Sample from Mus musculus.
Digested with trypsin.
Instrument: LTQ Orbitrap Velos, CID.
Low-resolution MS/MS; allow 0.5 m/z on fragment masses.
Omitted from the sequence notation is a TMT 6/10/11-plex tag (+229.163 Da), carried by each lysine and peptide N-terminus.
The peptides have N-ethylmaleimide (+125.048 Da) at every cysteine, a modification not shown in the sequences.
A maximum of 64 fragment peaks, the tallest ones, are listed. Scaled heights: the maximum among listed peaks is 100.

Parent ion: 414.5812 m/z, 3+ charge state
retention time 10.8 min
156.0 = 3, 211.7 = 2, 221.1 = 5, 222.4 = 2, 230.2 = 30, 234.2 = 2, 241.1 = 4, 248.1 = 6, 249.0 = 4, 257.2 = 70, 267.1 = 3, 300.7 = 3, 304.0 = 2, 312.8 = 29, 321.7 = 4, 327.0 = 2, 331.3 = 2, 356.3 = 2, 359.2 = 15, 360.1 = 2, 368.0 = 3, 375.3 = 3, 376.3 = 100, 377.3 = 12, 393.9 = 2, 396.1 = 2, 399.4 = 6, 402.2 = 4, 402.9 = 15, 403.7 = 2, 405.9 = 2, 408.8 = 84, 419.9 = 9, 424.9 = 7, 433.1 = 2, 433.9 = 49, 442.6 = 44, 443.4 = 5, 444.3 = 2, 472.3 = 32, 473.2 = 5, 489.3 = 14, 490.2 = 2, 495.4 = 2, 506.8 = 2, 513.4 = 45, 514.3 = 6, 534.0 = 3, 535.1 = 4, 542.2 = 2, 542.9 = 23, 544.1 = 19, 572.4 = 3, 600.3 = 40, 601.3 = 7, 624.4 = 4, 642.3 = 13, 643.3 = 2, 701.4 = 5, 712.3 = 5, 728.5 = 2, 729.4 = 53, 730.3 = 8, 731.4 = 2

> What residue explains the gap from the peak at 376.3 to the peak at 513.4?
A gap of 137.1 fits histidine (H), residue mass 137.1.

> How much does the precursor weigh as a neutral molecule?
Computed: 1240.722 Da. Method: (m/z − 1.00728) × 3.

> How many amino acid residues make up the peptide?
Peptide length = 7 residues.

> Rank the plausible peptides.
DPSLSHK - 0.90

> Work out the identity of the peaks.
[(257.2, "y2++"), (300.7, "y3++"), (312.8, "b4-H2O++"), (321.7, "b4++"), (359.2, "y1-NH3"), (360.1, "y1-NH3 isotope"), (376.3, "y1"), (377.3, "y1 isotope"), (408.8, "precursor-H2O+++"), (433.9, "b6++"), (513.4, "y2"), (514.3, "y2 isotope"), (600.3, "y3"), (601.3, "y3 isotope"), (642.3, "b4"), (643.3, "b4 isotope"), (729.4, "b5"), (730.3, "b5 isotope")]

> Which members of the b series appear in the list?
b4, b5 and b6.